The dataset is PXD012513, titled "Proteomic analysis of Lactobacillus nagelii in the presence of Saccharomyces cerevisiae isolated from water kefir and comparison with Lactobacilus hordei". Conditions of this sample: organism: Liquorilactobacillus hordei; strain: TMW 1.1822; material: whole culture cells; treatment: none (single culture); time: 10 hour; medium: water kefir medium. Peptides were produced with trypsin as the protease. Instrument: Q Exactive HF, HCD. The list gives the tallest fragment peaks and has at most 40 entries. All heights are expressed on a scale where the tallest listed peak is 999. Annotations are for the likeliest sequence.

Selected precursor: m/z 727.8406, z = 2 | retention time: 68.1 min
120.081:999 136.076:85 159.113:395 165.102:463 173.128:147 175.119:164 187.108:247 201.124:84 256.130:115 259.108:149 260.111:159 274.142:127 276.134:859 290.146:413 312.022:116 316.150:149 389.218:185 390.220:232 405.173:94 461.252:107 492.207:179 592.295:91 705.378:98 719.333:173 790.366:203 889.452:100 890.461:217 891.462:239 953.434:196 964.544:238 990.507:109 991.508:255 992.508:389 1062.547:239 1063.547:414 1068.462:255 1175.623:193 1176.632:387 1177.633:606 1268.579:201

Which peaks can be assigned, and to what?
136.076 immonium Y; 159.113 a2; 175.119 y1; 187.108 b2; 256.130 b3-H2O; 274.142 b3; 290.146 y2; 316.150 internal SLD; 405.173 y3; 492.207 y4; 719.333 y6; 790.366 y7; 953.434 y8; 1068.462 y9; 1268.579 y11

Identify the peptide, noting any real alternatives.
* SVSLDYANLSN[Deamidated]DR (prob. 99%)